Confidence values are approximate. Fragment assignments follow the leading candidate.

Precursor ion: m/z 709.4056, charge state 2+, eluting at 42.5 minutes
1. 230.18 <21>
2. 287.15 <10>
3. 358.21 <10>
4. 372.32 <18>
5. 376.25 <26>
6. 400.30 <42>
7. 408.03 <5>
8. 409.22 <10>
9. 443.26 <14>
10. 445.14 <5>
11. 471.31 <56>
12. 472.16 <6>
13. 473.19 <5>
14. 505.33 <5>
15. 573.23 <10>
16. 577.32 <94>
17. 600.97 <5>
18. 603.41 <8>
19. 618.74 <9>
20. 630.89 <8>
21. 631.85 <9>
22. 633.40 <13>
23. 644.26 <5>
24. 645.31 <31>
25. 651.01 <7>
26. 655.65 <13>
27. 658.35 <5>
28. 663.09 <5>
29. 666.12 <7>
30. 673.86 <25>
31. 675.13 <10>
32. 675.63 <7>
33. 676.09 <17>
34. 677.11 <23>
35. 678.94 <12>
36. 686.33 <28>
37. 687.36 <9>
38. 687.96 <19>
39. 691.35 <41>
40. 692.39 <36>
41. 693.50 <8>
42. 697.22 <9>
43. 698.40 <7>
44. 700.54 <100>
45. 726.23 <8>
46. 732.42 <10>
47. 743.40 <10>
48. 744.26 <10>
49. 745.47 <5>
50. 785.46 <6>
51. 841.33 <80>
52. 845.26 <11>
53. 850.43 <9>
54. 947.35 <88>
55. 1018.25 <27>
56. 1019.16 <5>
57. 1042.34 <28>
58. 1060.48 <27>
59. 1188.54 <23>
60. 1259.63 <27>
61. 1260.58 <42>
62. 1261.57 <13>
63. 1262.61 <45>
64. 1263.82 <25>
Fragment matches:
mz,ion
376.25,y1
577.32,y4
692.39,y5
850.43,y7
947.35,y8
287.15,b1
400.30,b2
471.31,b3
841.33,b7
358.21,y1-H2O
445.14,y2-H2O
372.32,a2
443.26,a3
700.54,precursor-H2O²⁺
472.16,b3 M+1
693.50,y5 M+1
Putative peptide: [TMT6plex]-GLAPSADGGSK[TMT6plex]
Est. probability: 99%
Precursor error: -0.8 ppm
Intensity explained: 46%
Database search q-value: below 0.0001
Protein: Metallo-beta-lactamase domain-containing protein 1 (Mblac1, Q8BWY4)
Organism: Mus musculus
Stretches of unproven order: S5-A6, G8-S10

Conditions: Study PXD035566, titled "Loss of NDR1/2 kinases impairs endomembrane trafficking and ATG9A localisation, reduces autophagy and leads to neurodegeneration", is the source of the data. Sample from Mus musculus. Experimental condition: strain: C57BL/6J background; material: hippocampus; time: postnatal day 20; extract: total proteome (phospho-enrichment flow-through), high-pH reversed-phase fraction; tmt mix: 5 control and 5 Ndr1/2 double knockout hippocampi; fraction: high-pH fraction 4. enzyme=trypsin. Fragment spectra were generated by CID and measured on Orbitrap Eclipse. Low-resolution MS/MS; allow 0.5 m/z on fragment masses.